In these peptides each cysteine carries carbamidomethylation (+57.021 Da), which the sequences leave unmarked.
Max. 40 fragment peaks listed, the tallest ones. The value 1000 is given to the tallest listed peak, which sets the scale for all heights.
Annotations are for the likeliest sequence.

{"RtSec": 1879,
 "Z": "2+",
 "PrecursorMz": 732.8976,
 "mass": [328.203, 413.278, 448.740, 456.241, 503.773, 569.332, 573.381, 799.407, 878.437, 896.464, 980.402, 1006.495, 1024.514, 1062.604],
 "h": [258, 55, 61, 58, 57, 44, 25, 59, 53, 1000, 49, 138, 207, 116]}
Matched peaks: y7++ 448.740; b5 569.332; y6 799.407; y7-H2O 878.437; b8 896.464; y8-H2O 1006.495; y8 1024.514
Leading candidate: VLDIQPTEIH[+15.9949]QR
Certainty: very weak, 35%
Not ruled out: something unlisted - moderate, 65%
Observed mass: 1463.781 Da

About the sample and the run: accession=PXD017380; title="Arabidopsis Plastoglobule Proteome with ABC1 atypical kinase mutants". Derived from Arabidopsis thaliana. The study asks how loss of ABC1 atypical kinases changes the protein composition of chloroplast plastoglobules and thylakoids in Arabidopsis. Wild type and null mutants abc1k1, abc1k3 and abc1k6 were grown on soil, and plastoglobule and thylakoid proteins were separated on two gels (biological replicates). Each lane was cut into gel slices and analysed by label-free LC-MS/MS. The sample: strain: Col-0; time: 2.5 weeks growth; medium: soil, 16 hour photoperiod. Enzyme used for proteolysis: trypsin. The mass spectrometer used for acquisition was Q Exactive.